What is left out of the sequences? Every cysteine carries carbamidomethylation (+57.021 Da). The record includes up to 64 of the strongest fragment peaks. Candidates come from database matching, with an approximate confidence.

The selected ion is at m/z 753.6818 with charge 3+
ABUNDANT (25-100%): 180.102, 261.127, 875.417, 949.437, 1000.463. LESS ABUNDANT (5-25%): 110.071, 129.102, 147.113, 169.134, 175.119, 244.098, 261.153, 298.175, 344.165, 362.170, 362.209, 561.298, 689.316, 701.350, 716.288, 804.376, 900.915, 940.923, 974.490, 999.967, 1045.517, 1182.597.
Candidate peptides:
- LM[+15.9949]TPSNTNSDHAVAQDGAATNK, probability 99%
Modified residues: oxidation on M2
Molecular formula: C90H147N29O37S
Mass error: +0.1 ppm
Explained intensity: 64%
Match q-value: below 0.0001
Protein's organism: Solanum lycopersicum
Measured neutral mass: 2258.024 Da
Fragment matches: 110.07: imm H; 129.10: y(1)-H2O+; 147.11: y(1)+; 261.13: b(2)+; 261.15: y(2)+; 298.18: b(3)-CH4SO+; 344.17: b(3)-H2O+; 362.17: b(3)+; 362.21: y(3)+; 561.30: y(6)+; 804.38: y(8)+; 875.42: y(9)+; 900.92: y(18)++; 940.92: b(19)-NH3++; 949.44: b(19)++; 974.49: y(10)+; 999.97: y(20)++; 1045.52: y(11)+; 1182.60: y(12)+

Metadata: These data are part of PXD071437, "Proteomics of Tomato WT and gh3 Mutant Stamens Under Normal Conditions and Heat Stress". The analysed material came from Solanum lycopersicum. Conditions of this sample: strain: Micro-Tom; material: stamens from 10 mm floral buds. The protease used was trypsin. The instrument was Q Exactive.